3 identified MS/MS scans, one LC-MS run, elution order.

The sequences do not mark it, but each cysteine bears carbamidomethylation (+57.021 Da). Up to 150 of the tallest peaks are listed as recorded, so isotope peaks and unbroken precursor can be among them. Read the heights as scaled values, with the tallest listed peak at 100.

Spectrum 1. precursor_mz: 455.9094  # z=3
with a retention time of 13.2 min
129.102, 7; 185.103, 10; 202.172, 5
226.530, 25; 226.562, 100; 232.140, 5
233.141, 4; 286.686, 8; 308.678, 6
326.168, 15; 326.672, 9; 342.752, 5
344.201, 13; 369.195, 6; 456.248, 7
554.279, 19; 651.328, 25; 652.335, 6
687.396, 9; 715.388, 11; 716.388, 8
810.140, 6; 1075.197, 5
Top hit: DKRPFAPGQHGR
Assignment confidence: 0.90
Mods: none | Molecular formula: C59H92N22O16 | Explained intensity: 39%
Explained peaks: 651.328 [y6], 554.279 [y5], 326.168 [y6 2+], 715.388 [b6], 185.103 [y3 2+], 687.396 [a6], 326.672 [y6 2+ iso1], 716.388 [b6 iso1], 369.195 [y3], 652.335 [y6 iso1], 232.140 [y2]

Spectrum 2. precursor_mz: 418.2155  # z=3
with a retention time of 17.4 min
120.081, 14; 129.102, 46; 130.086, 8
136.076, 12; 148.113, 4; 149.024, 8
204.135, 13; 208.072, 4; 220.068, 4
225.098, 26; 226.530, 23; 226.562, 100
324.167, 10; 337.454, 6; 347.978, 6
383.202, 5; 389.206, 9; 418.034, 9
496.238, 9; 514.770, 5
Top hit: SHVGTFKYEGK
Assignment confidence: 0.90
Mods: none | Molecular formula: C57H85N15O17 | Explained intensity: 47%
Explained peaks: 129.102 [y1-H2O], 225.098 [b2], 120.081 [imm(F)], 204.135 [y2], 136.076 [imm(Y)], 324.167 [b3], 496.238 [y4], 389.206 [y10 3+], 130.086 [y1-NH3], 514.770 [y9 2+]

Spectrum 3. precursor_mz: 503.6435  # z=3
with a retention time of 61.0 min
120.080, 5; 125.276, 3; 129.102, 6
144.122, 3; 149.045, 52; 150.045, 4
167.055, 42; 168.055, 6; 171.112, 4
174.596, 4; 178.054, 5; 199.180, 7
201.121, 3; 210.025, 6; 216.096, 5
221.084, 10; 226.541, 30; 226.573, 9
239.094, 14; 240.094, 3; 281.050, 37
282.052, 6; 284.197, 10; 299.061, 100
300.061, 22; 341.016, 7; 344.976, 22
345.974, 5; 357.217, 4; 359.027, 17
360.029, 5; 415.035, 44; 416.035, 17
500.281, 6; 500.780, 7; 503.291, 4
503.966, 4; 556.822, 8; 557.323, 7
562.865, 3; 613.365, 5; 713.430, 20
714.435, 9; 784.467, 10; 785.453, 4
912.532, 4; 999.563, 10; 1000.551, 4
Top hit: LGLLLSQAPIKAER
Assignment confidence: 0.90
Mods: none | Molecular formula: C68H121N19O19 | Explained intensity: 17%
Explained peaks: 713.430 [y6], 284.197 [b3], 999.563 [y9], 784.467 [y7], 714.435 [y6 iso1], 556.822 [y10 2+], 500.780 [y9 2+ iso1], 557.323 [y10 2+ iso1], 500.281 [y9 2+], 613.365 [y11 2+], 912.532 [y8], 171.112 [b2], 357.217 [y6 2+]

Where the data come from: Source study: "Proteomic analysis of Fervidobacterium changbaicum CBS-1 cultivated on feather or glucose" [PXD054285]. The sample was prepared from Fervidobacterium changbaicum. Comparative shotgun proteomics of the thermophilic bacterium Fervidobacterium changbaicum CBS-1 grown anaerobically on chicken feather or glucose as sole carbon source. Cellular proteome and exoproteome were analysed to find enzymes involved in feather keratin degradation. Sample details: strain: CBS-1; genome: CP026721. The proteins underwent trypsin digestion. The instrument was Orbitrap Exploris 480.